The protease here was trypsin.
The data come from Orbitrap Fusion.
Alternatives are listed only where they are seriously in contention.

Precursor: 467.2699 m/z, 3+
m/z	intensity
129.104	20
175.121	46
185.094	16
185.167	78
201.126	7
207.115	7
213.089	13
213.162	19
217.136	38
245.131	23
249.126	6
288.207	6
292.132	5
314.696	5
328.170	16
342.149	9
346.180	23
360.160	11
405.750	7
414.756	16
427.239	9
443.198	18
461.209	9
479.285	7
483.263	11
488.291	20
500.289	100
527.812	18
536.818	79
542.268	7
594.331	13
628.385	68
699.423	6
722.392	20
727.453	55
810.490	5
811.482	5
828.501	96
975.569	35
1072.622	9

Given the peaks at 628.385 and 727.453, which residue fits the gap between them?
The spacing comes out at 99.068. That corresponds to valine (V), residue mass 99.068.

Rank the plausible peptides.
VLDPFTVKPLDR
How sure: almost certain, 99%

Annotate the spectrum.
y1 = 175.12 | internal DP-CO = 185.09 | a2 = 185.17 | internal TV = 201.13 | internal DP = 213.09 | b2 = 213.16 | internal PF-CO = 217.14 | internal PF = 245.13 | internal FT = 249.13 | y5 2+ = 314.70 | internal PFT-H2O = 328.17 | internal PFT = 346.18 | internal DPF = 360.16 | y7-H2O 2+ = 405.75 | y7 2+ = 414.76 | internal DPFT = 461.21 | y8-H2O 2+ = 479.29 | y4-NH3 = 483.26 | y8 2+ = 488.29 | y4 = 500.29 | y9-H2O 2+ = 527.81 | y9 2+ = 536.82 | y10 2+ = 594.33 | y5 = 628.39 | y6 = 727.45 | y7-H2O = 810.49 | y7-NH3 = 811.48 | y7 = 828.50 | y8 = 975.57 | y9 = 1072.62

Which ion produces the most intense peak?
m/z 500.289, ion y4, the last 4 residues (PLDR), charge 1+.

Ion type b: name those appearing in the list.
b2.

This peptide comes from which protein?
Transketolase (TKT, A0A8D2BKD7), residues 643 to 654 (other genes whose proteins hold it: 1).